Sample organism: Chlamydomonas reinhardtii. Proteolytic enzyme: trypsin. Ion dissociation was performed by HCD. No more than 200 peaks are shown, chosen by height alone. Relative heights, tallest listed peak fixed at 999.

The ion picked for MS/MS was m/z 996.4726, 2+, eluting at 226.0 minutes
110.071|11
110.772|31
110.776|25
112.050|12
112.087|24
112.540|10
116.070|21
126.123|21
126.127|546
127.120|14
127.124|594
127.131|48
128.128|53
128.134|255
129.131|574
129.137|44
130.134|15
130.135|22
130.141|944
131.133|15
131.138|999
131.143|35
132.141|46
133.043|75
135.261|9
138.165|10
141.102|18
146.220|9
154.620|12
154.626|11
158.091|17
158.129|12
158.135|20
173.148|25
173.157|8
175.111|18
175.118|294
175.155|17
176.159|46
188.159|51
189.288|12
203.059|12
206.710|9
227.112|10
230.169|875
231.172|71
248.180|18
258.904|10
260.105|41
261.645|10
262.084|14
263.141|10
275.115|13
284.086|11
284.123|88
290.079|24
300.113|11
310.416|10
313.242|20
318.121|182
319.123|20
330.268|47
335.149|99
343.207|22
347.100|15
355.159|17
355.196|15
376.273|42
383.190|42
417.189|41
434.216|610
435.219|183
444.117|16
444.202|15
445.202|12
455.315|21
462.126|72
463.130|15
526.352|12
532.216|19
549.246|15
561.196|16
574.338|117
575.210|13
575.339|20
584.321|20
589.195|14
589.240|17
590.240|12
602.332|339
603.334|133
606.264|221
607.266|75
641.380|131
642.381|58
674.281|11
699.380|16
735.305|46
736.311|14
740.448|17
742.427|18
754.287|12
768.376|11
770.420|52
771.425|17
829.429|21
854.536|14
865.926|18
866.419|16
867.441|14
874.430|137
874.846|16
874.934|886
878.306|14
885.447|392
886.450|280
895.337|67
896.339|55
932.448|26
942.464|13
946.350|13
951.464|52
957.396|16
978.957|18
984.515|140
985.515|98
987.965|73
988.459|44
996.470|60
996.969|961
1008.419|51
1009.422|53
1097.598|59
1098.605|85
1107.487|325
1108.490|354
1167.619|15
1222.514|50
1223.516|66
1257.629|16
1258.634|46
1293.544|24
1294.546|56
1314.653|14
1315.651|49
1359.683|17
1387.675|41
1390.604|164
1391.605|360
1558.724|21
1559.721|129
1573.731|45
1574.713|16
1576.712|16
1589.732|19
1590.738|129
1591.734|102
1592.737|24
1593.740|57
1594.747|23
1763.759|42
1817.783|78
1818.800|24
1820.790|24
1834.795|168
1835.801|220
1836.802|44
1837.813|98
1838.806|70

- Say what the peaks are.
  112.087 is imm. R-NH3, 126.123 is tag reporter, 126.127 is tag reporter, 127.120 is tag reporter, 127.124 is tag reporter, 127.131 is tag reporter, 128.128 is tag reporter, 128.134 is tag reporter, 129.131 is tag reporter, 129.137 is tag reporter, 130.134 is tag reporter, 130.135 is tag reporter, 130.141 is tag reporter, 131.133 is tag reporter, 131.138 is tag reporter, 131.143 is tag reporter, 132.141 is tag reporter iso1, 133.043 is imm. C(cam), 158.091 is y1-NH3, 175.118 is y1, 230.169 is intact tag, 231.172 is intact tag iso1, 260.105 is int(VC(+57.02)), 262.084 is int(C(+57.02)E-CO), 284.123 is int(PAD), 290.079 is int(C(+57.02)E), 318.121 is y2-NH3, 319.123 is y2-NH3 iso1, 335.149 is y2, 347.100 is int(C(+57.02)EG), 383.190 is int(PADV), 417.189 is y3-NH3, 434.216 is y3, 435.219 is y3 iso1, 455.315 is int(K(+229.16)P), 462.126 is int(C(+57.02)EGD), 463.130 is int(C(+57.02)EGD) iso1, 526.352 is int(K(+229.16)PA), 532.216 is y4-NH3, 549.246 is y4, 574.338 is a3, 575.339 is a3 iso1, 584.321 is b3-H2O, 589.240 is y5-NH3, 590.240 is y5-NH3 iso1, 602.332 is b3, 603.334 is b3 iso1, 606.264 is y5, 607.266 is y5 iso1, 641.380 is int(DK(+229.16)PA), 642.381 is int(DK(+229.16)PA) iso1, 699.380 is b4, 735.305 is y6, 736.311 is y6 iso1, 742.427 is a5, 770.420 is b5, 771.425 is b5 iso1, 865.926 is y13-NH3 2+, 867.441 is b6-H2O, 874.430 is y13 2+, 878.306 is y7-NH3, 885.447 is b6, 886.450 is b6 iso1, 895.337 is y7, 896.339 is y7 iso1, 984.515 is b7, 985.515 is b7 iso1, 996.470 is prec 2+, 1008.419 is y8, 1009.422 is y8 iso1, 1097.598 is b8, 1107.487 is y9, 1108.490 is y9 iso1, 1222.514 is y10, 1223.516 is y10 iso1, 1257.629 is b9, 1293.544 is y11, 1390.604 is y12, 1558.724 is b12

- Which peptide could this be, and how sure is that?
  (+42.01)-SDK(+229.16)PADVIC(+57.02)EGDVC(+57.02)R (99%)

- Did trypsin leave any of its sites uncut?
  It has none.